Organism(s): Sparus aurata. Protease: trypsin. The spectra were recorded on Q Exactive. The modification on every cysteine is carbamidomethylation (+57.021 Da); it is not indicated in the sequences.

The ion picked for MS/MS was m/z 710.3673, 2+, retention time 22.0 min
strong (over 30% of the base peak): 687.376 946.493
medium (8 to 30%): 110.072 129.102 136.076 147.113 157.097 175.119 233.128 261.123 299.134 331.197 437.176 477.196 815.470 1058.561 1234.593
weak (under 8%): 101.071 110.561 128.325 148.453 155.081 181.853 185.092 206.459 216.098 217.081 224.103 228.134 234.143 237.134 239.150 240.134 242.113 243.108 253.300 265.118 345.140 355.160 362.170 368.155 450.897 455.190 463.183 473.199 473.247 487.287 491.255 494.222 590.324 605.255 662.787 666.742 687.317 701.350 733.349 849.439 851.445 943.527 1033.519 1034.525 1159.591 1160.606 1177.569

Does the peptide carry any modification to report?
No reportable modification.

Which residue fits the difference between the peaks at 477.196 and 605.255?
The gap is 128.059, which matches glutamine (Q), residue mass 128.059.

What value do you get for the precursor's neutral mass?
1418.720 Da. Working: subtract the proton mass 1.00728 from the m/z, then multiply by 2.

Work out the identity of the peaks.
y1 +R at 175.119, y6 at 590.324, y7 +P at 687.376, y8 +K at 815.470, y9 +Q at 943.527, y10 +D at 1058.561, b2 +PY at 261.123, b3 +T at 362.170, b4 +D at 477.196, b5 +Q at 605.255, b6 +K at 733.349, a2 at 233.128, internal-PG at 155.081, internal-TD at 217.081, internal-YT at 265.118, internal-TDQ at 345.140, Q immonium at 101.071, Y immonium at 136.076

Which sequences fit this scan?
PYTDQKPGTSGLR
How sure: 99%

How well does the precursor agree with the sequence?
The expected m/z is 710.3650, making the error +3.3 ppm.

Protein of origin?
Phosphoglucomutase 1 (efcab7, A0A671W698), residues 71 to 83.

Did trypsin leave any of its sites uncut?
No missed sites.